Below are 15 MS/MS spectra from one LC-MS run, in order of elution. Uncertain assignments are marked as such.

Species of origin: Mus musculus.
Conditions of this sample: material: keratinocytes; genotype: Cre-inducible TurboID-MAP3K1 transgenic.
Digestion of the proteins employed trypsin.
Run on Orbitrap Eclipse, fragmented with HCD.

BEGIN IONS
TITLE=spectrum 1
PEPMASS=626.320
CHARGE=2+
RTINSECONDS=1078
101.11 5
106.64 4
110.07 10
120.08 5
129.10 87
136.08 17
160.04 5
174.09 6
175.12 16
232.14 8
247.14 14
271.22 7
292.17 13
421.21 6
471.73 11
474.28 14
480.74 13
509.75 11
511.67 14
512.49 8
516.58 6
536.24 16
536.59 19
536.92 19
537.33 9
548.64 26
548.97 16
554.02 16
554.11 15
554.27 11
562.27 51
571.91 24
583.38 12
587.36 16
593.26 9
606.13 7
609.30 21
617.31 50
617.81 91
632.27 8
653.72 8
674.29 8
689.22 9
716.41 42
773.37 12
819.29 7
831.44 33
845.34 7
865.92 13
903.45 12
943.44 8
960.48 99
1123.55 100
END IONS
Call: KYEDEINK(cam)R (prob. 0.70); another sequence or form (prob. 0.30)
Peak annotations: a1 101.11, imm(Y) 136.08, y1 175.12, b2 292.17, b3 421.21, y7-H2O 2+ 471.73, y3 474.28, y7 2+ 480.74, b4 536.24, y8 2+ 562.27, y4 587.36, prec-H2O 2+ 617.31, prec-NH3 2+ 617.81, y5 716.41, y6 831.44, y7-NH3 943.44, y7 960.48, y8 1123.55

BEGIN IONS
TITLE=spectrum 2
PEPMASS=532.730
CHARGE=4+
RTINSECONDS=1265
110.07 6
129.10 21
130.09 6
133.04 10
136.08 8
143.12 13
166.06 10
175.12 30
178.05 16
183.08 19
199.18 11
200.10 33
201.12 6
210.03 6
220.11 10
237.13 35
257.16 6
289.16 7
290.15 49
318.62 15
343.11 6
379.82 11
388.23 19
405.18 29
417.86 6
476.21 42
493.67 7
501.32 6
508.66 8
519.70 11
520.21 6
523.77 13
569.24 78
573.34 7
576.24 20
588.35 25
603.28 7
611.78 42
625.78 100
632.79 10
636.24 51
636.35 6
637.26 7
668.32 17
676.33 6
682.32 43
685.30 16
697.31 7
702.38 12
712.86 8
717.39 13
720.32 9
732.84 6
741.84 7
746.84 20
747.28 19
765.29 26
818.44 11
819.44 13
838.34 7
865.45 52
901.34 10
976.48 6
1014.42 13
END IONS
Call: VHK(me)EC(cam)C(cam)HGDLLEC(cam)ADDR (prob. 0.50); VHKE(me)C(cam)C(cam)HGDLLEC(cam)ADDR (prob. 0.30); VHKEC(cam)C(cam)HGD(me)LLEC(cam)ADDR (prob. 0.05)
Source protein: Albumin (ALB, P02769)
Peak annotations (top candidate): imm(H) 110.07, imm(C(cam)) 133.04, y1 175.12, b2 237.13, y2 290.15, y5 2+ 318.62, b9 3+ 379.82, y3 405.18, y4 476.21, b9 2+ 569.24, b10 2+ 625.78, y5 636.24, b5 668.32, b11 2+ 682.32, b12 2+ 746.84, y6-H2O 747.28, y6 765.29

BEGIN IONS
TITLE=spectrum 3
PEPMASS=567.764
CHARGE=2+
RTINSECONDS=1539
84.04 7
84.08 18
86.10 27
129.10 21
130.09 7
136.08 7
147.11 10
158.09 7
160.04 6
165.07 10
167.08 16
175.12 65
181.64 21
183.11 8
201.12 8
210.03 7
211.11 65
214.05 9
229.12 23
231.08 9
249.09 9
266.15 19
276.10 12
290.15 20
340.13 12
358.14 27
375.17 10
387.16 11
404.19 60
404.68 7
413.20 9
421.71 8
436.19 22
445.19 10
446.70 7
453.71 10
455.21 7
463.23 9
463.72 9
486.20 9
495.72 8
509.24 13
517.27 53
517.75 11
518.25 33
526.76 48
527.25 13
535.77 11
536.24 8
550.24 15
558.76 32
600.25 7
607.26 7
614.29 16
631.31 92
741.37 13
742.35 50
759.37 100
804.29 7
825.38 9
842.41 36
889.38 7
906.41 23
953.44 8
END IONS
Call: (fo)-VTM(ox)QNLNDR (prob. 0.85); another sequence or form (prob. 0.15)
Calculated monoisotopic mass: 1133.5135 Da
Share of listed intensity explained: 66%
Backbone bonds with an ion: 7 of 8
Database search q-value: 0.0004
Peak annotations: imm(Q-NH3) 84.04, imm(L/I) 86.10, y1-NH3 158.09, y1 175.12, a2 201.12, b2-H2O 211.11, b2 229.12, int TM(ox)-H2O 231.08, int TM(ox) 249.09, int M(ox)Q 276.10, y2 290.15, b3-H2O 358.14, y3-NH3 387.16, y3 404.19, y7-CH4SO 2+ 421.71, y7-NH3 2+ 445.19, y7 2+ 453.71, b4-H2O 486.20, y8-NH3 2+ 495.72, y4 517.27, prec-CH4SO 2+ 535.77, prec-H2O 2+ 558.76, b5-H2O 600.25, y5-NH3 614.29, y5 631.31, y6-H2O 741.37, y6-NH3 742.35, y6 759.37, y7-CH4SO 842.41, y7-NH3 889.38, y7 906.41

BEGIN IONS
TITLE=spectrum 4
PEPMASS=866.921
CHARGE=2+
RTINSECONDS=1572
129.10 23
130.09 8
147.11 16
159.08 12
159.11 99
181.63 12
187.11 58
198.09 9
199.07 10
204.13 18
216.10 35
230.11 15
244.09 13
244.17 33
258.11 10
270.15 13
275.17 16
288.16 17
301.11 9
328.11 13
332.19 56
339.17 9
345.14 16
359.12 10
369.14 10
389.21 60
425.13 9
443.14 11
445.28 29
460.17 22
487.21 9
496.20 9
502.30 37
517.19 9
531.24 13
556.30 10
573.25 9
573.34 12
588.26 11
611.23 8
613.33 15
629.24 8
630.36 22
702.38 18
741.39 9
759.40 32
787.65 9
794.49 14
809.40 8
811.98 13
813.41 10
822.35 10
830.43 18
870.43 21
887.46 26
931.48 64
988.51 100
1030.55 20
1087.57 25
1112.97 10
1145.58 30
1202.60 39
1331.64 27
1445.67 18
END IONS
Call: SVTNEDVTQE(cam)QLGGAK (prob. 0.55); another sequence or form (prob. 0.45)
Peak annotations: y1-H2O 129.10, y1-NH3 130.09, y1 147.11, a2 159.11, b2 187.11, int TN-H2O 198.09, int TN 216.10, int TQ 230.11, int NE 244.09, b3-H2O 270.15, y3 275.17, b3 288.16, y4 332.19, int TNE 345.14, int NED 359.12, y5 445.28, int TNED 460.17, b5 531.24, y6-NH3 556.30, y6 573.34, b6-NH3 629.24, y7-H2O 741.39, y7 759.40, y8-NH3 870.43, y8 887.46, y9 988.51, y10 1087.57, y11 1202.60, y12 1331.64, y13 1445.67

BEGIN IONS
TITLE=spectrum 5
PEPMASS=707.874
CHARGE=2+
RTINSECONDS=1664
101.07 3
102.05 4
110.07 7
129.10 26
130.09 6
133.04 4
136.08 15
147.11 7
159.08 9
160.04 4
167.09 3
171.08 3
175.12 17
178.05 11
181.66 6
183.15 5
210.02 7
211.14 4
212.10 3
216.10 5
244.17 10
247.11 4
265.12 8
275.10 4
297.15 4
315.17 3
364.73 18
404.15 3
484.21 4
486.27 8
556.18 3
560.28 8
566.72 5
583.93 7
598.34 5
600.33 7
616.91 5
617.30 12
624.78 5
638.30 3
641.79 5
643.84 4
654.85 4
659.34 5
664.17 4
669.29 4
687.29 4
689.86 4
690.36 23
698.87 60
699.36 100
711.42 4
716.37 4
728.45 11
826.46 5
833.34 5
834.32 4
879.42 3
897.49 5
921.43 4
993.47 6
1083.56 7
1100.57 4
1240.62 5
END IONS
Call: QSVE(cam)ADINGLRR (prob. 0.40); another sequence or form (prob. 0.60)
Peak annotations: a1 101.07, y1 175.12, b2 216.10, b3-H2O 297.15, b3 315.17, y6 2+ 364.73, b4-NH3 484.21, y5-NH3 598.34, y10 2+ 600.33, y11 2+ 643.84, b6-H2O 669.29, b6 687.29, prec-H2O 2+ 698.87, prec-NH3 2+ 699.36, y6-NH3 711.42, y6 728.45, y7-NH3 826.46, y8-NH3 897.49, y9-NH3 1083.56, y9 1100.57, b11 1240.62

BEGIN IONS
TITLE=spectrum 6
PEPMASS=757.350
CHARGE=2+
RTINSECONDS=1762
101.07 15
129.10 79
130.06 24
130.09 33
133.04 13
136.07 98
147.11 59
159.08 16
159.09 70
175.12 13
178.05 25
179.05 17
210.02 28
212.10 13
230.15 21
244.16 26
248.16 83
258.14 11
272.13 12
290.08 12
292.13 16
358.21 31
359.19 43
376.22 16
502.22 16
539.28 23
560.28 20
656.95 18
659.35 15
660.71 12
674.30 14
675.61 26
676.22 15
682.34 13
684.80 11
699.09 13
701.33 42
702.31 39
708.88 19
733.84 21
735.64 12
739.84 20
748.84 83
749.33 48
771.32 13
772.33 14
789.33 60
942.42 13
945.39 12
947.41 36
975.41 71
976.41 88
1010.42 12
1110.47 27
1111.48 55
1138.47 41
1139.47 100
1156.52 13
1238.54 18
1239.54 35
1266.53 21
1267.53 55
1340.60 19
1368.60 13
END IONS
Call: S(fo)RTEAESWYQTK (prob. 0.50); (fo)-SRTEAESWYQTK (prob. 0.25); SRT(fo)EAESWYQTK (prob. 0.05); another sequence or form (prob. 0.20)
Peak annotations (top candidate): imm(Q) 101.07, y1-H2O 129.10, y1-NH3 130.09, imm(Y) 136.07, y1 147.11, imm(W) 159.09, y2-H2O 230.15, y2 248.16, b2 272.13, int YQ 292.13, y3-H2O 358.21, y3-NH3 359.19, y3 376.22, b4 502.22, y4 539.28, a6 674.30, b6 702.31, b7-H2O 771.32, b7 789.33, a8 947.41, b8 975.41, b9 1138.47, a10 1238.54, b10 1266.53

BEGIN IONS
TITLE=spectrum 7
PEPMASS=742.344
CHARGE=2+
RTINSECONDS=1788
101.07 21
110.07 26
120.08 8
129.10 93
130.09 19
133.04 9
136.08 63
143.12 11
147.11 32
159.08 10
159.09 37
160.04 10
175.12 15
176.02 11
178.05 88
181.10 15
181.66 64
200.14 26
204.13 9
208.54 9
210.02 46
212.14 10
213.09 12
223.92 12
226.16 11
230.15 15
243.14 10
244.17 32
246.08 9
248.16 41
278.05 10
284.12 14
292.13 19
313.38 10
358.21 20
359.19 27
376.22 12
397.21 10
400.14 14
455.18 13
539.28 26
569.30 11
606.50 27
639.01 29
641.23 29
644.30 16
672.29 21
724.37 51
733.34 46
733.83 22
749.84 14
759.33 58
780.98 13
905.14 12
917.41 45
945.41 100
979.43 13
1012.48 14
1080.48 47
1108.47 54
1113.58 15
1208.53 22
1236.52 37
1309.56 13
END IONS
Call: (fo)-SRAEAESWYQTK (prob. 0.35); S(fo)RAEAESWYQTK (prob. 0.35); another sequence or form (prob. 0.30)
Peak annotations (top candidate): imm(Q) 101.07, y1-H2O 129.10, y1-NH3 130.09, imm(Y) 136.08, y1 147.11, imm(W) 159.09, y2-H2O 230.15, y2 248.16, y3-H2O 358.21, y3-NH3 359.19, y3 376.22, b4-NH3 455.18, y4 539.28, a6 644.30, b6 672.29, prec-H2O 2+ 733.34, prec-NH3 2+ 733.83, b7 759.33, a8 917.41, b8 945.41, y8 1012.48, a9 1080.48, b9 1108.47, b10 1236.52

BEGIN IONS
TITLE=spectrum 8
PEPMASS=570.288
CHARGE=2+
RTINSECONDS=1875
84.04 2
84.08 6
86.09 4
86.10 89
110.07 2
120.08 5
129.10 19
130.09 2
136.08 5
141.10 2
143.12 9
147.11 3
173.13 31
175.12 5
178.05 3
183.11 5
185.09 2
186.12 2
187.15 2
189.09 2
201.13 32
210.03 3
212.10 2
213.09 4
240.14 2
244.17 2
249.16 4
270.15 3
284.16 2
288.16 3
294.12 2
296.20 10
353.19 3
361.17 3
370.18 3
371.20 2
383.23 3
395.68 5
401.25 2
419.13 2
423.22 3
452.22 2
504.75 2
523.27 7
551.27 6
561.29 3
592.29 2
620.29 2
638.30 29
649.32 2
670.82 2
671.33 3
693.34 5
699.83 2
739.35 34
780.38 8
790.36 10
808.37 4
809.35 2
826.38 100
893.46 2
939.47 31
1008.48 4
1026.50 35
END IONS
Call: ISISTSGGS(fo)FR (prob. 0.50); ISISTS(fo)GGSFR (prob. 0.35); another sequence or form (prob. 0.15)
Source protein: Keratin, type II cytoskeletal 5 (KRT5, P13647)
Peak annotations (top candidate): imm(L/I) 86.10, imm(F) 120.08, a2 173.13, y1 175.12, b2-H2O 183.11, int ST 189.09, b2 201.13, int SIS-H2O 270.15, int SIS 288.16, b3-H2O 296.20, y7-H2O 2+ 361.17, y7 2+ 370.18, b4-H2O 383.23, b4 401.25, y10-H2O 2+ 504.75, y5 551.27, prec-H2O 2+ 561.29, y6-H2O 620.29, y6 638.30, y7 739.35, y8-H2O 808.37, y8 826.38, y9 939.47, y10-H2O 1008.48, y10 1026.50

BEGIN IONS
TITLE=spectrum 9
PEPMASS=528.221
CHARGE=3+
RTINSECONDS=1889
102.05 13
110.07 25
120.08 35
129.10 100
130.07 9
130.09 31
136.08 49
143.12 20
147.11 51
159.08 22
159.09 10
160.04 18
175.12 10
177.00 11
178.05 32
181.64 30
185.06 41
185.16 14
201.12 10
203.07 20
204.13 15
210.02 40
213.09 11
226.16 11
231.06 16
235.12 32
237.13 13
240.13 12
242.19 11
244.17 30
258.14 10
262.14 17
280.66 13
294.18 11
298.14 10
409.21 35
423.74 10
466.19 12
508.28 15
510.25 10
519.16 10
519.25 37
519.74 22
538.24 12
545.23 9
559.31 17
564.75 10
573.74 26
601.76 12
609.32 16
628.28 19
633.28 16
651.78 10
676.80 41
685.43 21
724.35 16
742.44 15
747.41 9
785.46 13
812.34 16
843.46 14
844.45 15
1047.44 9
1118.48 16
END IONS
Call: DDPHAC(cam)YS(fo)TVFDK (prob. 0.85); another sequence or form (prob. 0.15)
Calculated monoisotopic mass: 1581.6406 Da
Share of listed intensity explained: 41%
Backbone bonds with an ion: 10 of 12
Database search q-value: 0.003
Source protein: Albumin (ALB, P02769)
Peak annotations: imm(H) 110.07, imm(F) 120.08, y1-H2O 129.10, y1-NH3 130.09, imm(Y) 136.08, y1 147.11, a2 203.07, b2 231.06, y2 262.14, y3 409.21, int PHAC(cam) 466.19, y4 508.28, y5 609.32, y10 2+ 628.28, y11 2+ 676.80, y6 724.35, y8 1047.44, y9 1118.48

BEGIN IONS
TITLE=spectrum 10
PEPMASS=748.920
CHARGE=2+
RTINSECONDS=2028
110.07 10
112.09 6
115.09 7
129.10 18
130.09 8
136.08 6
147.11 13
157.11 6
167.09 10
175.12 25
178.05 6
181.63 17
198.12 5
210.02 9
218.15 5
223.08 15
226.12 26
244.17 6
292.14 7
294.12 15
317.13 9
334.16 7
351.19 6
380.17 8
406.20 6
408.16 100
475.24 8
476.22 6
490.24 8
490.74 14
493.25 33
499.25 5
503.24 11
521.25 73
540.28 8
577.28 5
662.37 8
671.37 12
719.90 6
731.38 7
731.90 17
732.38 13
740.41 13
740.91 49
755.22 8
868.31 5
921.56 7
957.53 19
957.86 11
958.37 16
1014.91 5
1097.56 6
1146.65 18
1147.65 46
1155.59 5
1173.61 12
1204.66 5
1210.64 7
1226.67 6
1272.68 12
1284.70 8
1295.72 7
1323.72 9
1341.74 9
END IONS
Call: RH(cam)PEYAVSVLLR (prob. 0.35); another sequence or form (prob. 0.65)
Peak annotations: imm(H) 110.07, imm(R-NH3) 112.09, imm(Y) 136.08, y1-H2O 157.11, y1 175.12, b2-NH3 334.16, b2 351.19, b6 2+ 406.20, b8-H2O 2+ 490.24, b8-NH3 2+ 490.74, b8 2+ 499.25, b4 577.28, prec-NH3 2+ 740.41, y10 1146.65, y11-NH3 1323.72

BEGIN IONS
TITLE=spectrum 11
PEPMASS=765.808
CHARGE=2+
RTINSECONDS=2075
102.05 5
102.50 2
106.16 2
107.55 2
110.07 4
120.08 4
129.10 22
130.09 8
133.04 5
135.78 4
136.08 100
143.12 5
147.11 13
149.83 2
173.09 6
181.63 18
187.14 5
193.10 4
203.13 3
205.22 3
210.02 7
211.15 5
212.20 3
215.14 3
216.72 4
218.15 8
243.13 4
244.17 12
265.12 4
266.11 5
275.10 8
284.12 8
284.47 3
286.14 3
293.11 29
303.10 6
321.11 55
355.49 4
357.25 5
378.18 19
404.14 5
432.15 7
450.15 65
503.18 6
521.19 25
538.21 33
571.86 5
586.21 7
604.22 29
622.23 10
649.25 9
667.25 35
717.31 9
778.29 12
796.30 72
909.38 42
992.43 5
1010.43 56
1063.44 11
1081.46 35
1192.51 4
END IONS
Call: (fo)-EYEATLEEC(cam)C(cam)AK (prob. 0.85); another sequence or form (prob. 0.15)
Calculated monoisotopic mass: 1529.6014 Da
Share of listed intensity explained: 81%
Backbone bonds with an ion: 10 of 11
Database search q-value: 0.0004
Source protein: Albumin (ALB, P02769)
Peak annotations: imm(E) 102.05, y1-H2O 129.10, y1-NH3 130.09, imm(C(cam)) 133.04, imm(Y) 136.08, y1 147.11, int AT 173.09, int TL-CO 187.14, int TL 215.14, y2 218.15, int LE 243.13, a2 293.11, b2-H2O 303.10, b2 321.11, y3 378.18, b3 450.15, b4-H2O 503.18, b4 521.19, y4 538.21, b5-H2O 604.22, b5 622.23, y5-H2O 649.25, y5 667.25, b6-H2O 717.31, y6-H2O 778.29, y6 796.30, y7 909.38, y8 1010.43, y9 1081.46, y10-H2O 1192.51

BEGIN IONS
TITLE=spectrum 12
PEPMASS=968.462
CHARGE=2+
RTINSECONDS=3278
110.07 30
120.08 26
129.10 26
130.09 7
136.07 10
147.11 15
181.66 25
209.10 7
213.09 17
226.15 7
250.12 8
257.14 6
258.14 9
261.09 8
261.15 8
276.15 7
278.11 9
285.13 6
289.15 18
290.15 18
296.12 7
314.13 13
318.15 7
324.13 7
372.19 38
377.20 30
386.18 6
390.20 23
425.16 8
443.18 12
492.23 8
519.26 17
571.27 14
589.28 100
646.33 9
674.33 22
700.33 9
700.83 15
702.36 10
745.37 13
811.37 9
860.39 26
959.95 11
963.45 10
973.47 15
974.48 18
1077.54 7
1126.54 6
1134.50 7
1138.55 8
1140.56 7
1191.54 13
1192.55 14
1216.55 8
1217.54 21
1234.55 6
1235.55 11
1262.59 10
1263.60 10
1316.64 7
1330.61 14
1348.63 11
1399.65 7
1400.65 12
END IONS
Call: (fo)-LFTFHADIC(cam)TLPDTEK (prob. 0.85); another sequence or form (prob. 0.15)
Calculated monoisotopic mass: 1934.9084 Da
Share of listed intensity explained: 75%
Backbone bonds with an ion: 13 of 15
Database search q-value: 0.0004
Source protein: Albumin (ALB, P02769)
Peak annotations: imm(H) 110.07, imm(F) 120.08, y1-H2O 129.10, y1-NH3 130.09, y1 147.11, int HA 209.10, int PD 213.09, int FH-CO 257.14, y2-H2O 258.14, a2 261.15, y2 276.15, int FH 285.13, b2 289.15, int PDT-H2O 296.12, int PDT 314.13, int HAD 324.13, b3-H2O 372.19, y3 377.20, b3 390.20, int PDTE 443.18, y4 492.23, b4-H2O 519.26, y5-H2O 571.27, y5 589.28, a5 646.33, b5 674.33, y12 2+ 700.33, y12 2+ iso1 700.83, y6 702.36, b6 745.37, b7 860.39, prec-NH3 2+ 959.95, y8 963.45, b8 973.47, b8 iso1 974.48, y10 1191.54, y10 iso1 1192.55, b10-H2O 1216.55, b10 1234.55, y11 1262.59, y11 iso1 1263.60, y12 1399.65

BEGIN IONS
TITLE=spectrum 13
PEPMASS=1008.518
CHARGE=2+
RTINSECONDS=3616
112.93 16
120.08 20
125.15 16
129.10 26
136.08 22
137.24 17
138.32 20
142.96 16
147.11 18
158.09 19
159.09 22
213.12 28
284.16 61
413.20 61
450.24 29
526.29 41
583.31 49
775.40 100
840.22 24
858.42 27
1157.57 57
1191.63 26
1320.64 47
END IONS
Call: (fo)-AIAELGIYPAVDPLDSTSR (prob. 0.90)
Calculated monoisotopic mass: 2015.0211 Da
Share of listed intensity explained: 69%
Backbone bonds with an ion: 9 of 18
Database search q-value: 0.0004
Source protein: ATP synthase F(1) complex catalytic subunit beta, mitochondrial (Atp5f1b, P56480)
Peak annotations: imm(Y) 136.08, b2 213.12, b3 284.16, b4 413.20, y4 450.24, b5 526.29, b6 583.31, y7 775.40, y16-NH3 2+ 858.42, y11 1157.57, y12 1320.64

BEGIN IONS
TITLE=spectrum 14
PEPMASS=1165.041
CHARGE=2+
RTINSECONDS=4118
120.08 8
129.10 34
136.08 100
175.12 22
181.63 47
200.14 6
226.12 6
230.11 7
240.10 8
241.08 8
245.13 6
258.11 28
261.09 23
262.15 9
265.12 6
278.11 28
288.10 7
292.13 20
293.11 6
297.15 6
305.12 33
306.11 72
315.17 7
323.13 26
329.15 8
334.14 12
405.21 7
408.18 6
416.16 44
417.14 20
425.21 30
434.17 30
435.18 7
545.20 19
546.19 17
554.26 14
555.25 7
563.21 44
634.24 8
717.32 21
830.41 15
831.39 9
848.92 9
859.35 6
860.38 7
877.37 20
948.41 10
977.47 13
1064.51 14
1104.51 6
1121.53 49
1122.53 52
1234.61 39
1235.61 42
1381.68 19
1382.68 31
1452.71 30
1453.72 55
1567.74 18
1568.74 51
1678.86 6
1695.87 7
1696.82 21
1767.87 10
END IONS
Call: (fo)-NYQEAKDAFLGSFLYEYSR (prob. 0.85); another sequence or form (prob. 0.15)
Calculated monoisotopic mass: 2328.0699 Da
Share of listed intensity explained: 70%
Backbone bonds with an ion: 17 of 18
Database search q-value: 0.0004
Source protein: Albumin (ALB, P02769)
Peak annotations: imm(F) 120.08, imm(Y) 136.08, y1 175.12, int AK 200.14, int QE-CO 230.11, int QE-H2O 240.10, y2-NH3 245.13, int QE 258.11, y2 262.15, a2 278.11, b2-H2O 288.10, int YQ 292.13, int YE 293.11, b2 306.11, int AKD 315.17, int QEA 329.15, int DAF 334.14, int FLGS 405.21, y3-NH3 408.18, b3-H2O 416.16, b3-NH3 417.14, y3 425.21, b3 434.17, b4-H2O 545.20, y4 554.26, b4 563.21, b5 634.24, y5 717.32, y6 830.41, b7 877.37, b8 948.41, y7 977.47, y8 1064.51, y9 1121.53, y9 iso1 1122.53, y10 1234.61, y10 iso1 1235.61, y11 1381.68, y11 iso1 1382.68, y12 1452.71, y13 1567.74

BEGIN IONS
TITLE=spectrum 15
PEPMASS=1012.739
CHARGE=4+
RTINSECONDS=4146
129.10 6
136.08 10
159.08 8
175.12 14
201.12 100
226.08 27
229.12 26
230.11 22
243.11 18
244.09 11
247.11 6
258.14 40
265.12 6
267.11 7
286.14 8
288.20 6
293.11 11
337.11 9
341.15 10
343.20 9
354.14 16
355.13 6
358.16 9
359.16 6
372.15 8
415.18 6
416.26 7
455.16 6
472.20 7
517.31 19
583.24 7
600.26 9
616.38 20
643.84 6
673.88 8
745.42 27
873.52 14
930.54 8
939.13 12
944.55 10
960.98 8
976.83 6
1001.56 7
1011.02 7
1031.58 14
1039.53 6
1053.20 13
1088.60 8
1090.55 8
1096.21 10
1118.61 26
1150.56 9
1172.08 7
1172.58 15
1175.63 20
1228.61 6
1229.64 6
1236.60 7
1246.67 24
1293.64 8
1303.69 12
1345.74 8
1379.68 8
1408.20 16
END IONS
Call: DIENQYETQITQIEH(cam)EVSSSGQEVQSSAKEVTQLR (prob. 0.40); DIENQYETQITQIEHE(cam)VSSSGQEVQSSAKEVTQLR (prob. 0.25); another sequence or form (prob. 0.35)
Peak annotations (top candidate): imm(Y) 136.08, int SA 159.08, y1 175.12, a2 201.12, int EN-H2O 226.08, b2 229.12, int TQ 230.11, int NQ 243.11, int EN 244.09, int KE 258.14, int YE-CO 265.12, y2 288.20, int YE 293.11, int TQI 343.20, int ENQ-H2O 354.14, b3 358.16, int ENQ 372.15, y3 416.26, b4 472.20, y4 517.31, b5-NH3 583.24, b5 600.26, y5 616.38, y6 745.42, y7 873.52, y8 944.55, y18 2+ 960.98, y9 1031.58, y10 1118.61, y21 2+ 1172.08, y21 2+ iso1 1172.58, y11-NH3 1229.64, y22 2+ 1236.60, y11 1246.67, y12 1345.74